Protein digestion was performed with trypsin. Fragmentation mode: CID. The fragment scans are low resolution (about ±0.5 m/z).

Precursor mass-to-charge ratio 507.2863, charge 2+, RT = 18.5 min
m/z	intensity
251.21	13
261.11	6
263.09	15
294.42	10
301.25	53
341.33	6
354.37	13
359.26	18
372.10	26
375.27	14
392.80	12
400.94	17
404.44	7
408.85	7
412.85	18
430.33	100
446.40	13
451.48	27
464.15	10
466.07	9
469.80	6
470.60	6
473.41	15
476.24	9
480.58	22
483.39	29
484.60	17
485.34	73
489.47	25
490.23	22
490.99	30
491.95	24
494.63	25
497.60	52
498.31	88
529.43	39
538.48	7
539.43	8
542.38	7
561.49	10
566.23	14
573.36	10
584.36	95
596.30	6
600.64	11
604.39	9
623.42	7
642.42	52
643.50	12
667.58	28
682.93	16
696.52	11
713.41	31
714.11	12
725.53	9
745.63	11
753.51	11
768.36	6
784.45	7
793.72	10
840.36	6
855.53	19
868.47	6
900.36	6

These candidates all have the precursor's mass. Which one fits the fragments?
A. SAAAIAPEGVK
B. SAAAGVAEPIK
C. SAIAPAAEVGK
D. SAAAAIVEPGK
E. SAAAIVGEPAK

Candidate D. The b and y ions that match come to 10 for A, 6 for B, 3 for C, 12 for D and 8 for E.

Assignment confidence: 0.99
Peak labels: 301.25 = y3, 392.80 = y8^2, 430.33 = y4, 485.34 = b6, 498.31 = parent-18^2, 529.43 = y5, 584.36 = b7, 642.42 = y6, 643.50 = y6+i, 713.41 = y7, 784.45 = y8, 855.53 = y9